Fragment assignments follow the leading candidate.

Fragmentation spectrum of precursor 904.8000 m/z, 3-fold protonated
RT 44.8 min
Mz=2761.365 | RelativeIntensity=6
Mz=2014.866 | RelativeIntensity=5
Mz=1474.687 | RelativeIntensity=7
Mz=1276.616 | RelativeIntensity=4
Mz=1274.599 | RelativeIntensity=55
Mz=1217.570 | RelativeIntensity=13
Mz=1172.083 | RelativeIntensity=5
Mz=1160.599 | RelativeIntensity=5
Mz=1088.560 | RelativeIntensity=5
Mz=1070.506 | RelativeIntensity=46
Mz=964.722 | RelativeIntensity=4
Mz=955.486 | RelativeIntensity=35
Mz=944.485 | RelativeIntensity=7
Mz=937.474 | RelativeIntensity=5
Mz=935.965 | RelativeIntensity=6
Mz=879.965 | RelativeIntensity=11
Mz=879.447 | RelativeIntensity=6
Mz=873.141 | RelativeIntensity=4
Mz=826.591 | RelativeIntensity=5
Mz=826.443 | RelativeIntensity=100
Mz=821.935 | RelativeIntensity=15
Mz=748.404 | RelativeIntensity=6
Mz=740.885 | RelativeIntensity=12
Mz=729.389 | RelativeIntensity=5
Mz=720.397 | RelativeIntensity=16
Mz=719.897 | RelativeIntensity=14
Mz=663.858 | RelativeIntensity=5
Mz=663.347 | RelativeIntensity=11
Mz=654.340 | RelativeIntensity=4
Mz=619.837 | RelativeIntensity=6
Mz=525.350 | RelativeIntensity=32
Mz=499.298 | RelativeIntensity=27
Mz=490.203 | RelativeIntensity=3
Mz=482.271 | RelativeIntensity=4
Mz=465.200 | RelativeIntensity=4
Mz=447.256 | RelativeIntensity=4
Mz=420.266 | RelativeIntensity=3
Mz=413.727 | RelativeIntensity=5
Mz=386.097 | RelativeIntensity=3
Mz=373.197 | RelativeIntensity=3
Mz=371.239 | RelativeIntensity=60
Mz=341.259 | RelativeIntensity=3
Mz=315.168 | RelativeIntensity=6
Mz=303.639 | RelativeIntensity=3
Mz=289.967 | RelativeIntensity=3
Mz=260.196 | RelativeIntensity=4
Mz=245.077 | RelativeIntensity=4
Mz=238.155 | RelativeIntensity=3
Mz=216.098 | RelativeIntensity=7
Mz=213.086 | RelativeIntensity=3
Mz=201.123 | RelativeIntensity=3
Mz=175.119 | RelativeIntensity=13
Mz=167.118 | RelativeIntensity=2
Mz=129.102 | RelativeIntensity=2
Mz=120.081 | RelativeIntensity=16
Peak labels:
826.443 y7
371.239 y3
1274.599 y11
1070.506 y9
955.486 y8
499.298 y4
720.397 b14^2 iso1
120.081 b2-17^2
821.935 b16^2
719.897 b14^2
1217.570 y10
175.119 y1
663.347 b13^2
879.447 b17^2
619.837 b12^2
748.404 b15^2
937.474 y8-18
413.727 y7^2
729.389 y6
482.271 y4-17
654.340 b13-18^2
245.077 DE internal
201.123 SL internal
Plausible peptides:
1. RVLRPPGGGSNFSLGFDEPTEQPVR | 90%
Mods: none; Elemental formula: C119H186N36O37; Matched intensity: 72%; From protein: Jupiter microtubule associated homolog 1 (JPT1, Q9UK76); Location: 19-43; Species: Homo sapiens; Residues whose order the peaks leave open: R1-F12, T20-E21, P23-V24

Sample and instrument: Species sampled: Homo sapiens. Fragmented using HCD.